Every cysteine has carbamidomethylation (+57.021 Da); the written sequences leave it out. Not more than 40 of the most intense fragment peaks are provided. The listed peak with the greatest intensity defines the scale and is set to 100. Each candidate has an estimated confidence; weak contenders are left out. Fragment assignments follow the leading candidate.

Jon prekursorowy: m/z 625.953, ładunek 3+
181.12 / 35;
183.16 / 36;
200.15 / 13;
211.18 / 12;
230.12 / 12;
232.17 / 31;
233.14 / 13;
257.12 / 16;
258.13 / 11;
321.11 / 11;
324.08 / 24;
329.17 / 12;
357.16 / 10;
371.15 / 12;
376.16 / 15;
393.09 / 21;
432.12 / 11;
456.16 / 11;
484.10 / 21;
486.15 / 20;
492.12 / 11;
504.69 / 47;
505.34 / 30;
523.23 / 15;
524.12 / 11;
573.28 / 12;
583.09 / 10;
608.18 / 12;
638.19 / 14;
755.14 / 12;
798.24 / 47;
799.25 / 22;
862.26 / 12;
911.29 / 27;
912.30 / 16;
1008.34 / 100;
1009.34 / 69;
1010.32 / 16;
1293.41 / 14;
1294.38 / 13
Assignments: 376.16 y3; 523.23 y4; 638.19 y5; 798.24 y6; 911.29 y7; 456.16 y7++; 1008.34 y8; 504.69 y8++; 1293.41 y11; 432.12 y11+++; 324.08 b2; 484.10 b3; 583.09 b4; 755.14 b6; 257.12 y2-H2O; 799.25 y6 13C; 912.30 y7 13C; 1009.34 y8 13C; 1294.38 y11 13C
Leading candidate: YCCVN[+0.9840]GIPLCDFTKK
How sure: 99%
Elemental formula: C81H126N20O25S3; Calculated monoisotopic mass: 1874.8365 Da; Observed mass: 1874.837 Da

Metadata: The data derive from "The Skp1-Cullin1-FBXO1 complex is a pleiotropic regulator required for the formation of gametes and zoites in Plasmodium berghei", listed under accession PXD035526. The sample was obtained from Plasmodium berghei anka. Experimental condition: strain: ANKA; extract: anti-HA co-immunoprecipitation. Fragments were measured at unit resolution, so match them within 0.5 m/z.